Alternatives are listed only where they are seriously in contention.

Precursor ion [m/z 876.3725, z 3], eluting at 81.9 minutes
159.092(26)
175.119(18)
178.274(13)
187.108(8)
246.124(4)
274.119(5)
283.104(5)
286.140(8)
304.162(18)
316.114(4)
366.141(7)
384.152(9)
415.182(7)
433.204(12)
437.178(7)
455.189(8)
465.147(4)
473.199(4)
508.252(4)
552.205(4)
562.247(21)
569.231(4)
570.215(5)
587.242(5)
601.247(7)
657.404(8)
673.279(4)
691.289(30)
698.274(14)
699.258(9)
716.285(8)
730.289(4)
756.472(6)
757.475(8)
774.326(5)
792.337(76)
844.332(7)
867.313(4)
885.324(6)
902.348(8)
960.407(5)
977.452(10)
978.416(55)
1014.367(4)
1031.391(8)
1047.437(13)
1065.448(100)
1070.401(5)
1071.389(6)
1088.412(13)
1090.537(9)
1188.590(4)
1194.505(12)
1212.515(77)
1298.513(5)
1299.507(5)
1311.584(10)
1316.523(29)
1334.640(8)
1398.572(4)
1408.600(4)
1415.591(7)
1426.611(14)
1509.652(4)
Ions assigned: y1 = 175.119; y2 = 304.162; y3 = 433.204; y4 = 562.247; y5 = 691.289; y6 = 792.337; y7 = 978.416; y8 = 1065.448; y9 = 1212.515; y10 = 1311.584; y11 = 1426.611; b5 = 473.199; b6 = 587.242; b7 = 716.285; b9 = 902.348; b10 = 1031.391; b11 = 1088.412; b13 = 1316.523; b14 = 1415.591; y5-18 = 673.279; y6-18 = 774.326; y7-18 = 960.407; y8-18 = 1047.437; y9-18 = 1194.505; y11-18 = 1408.600; b3-18 = 283.104; b4-18 = 384.152; b5-18 = 455.189; b6-18 = 569.231; b6-17 = 570.215; b7-18 = 698.274; b7-17 = 699.258; b9-17 = 885.324; b10-17 = 1014.367; b11-18 = 1070.401; b11-17 = 1071.389; b13-18 = 1298.513; b13-17 = 1299.507; b14-17 = 1398.572; int SW-28 = 246.124; int SW = 274.119; int GLD = 286.140; int EGE = 316.114; int EGLD = 415.182; W immonium = 159.092
Candidates:
1. EGNTANEGEEGLDVFSWTEEEER, confident
PTMs: none; Theoretical neutral mass: 2626.0943 Da; Mass error: +0.5 ppm; Intensity explained: 85%; Bond coverage: 17 of 22; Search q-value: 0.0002; Taxon: Saccharomyces cerevisiae; Measured neutral mass: 2626.096 Da; Residues the ladder does not order: E1-A5, G8-E9

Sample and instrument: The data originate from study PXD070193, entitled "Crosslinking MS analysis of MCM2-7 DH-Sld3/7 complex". The sample derives from Saccharomyces cerevisiae. Conditions of this sample: run type: fraction series; material: purified MCM2-7 double hexamer-Sld3/Sld7 protein complex; treatment: BS3 crosslinking; dose: 5 mM BS3; extract: tryptic peptides, size exclusion enriched crosslinked peptides; fraction: SEC fraction 10. Digested with trypsin. Which instrument? Orbitrap Fusion Lumos.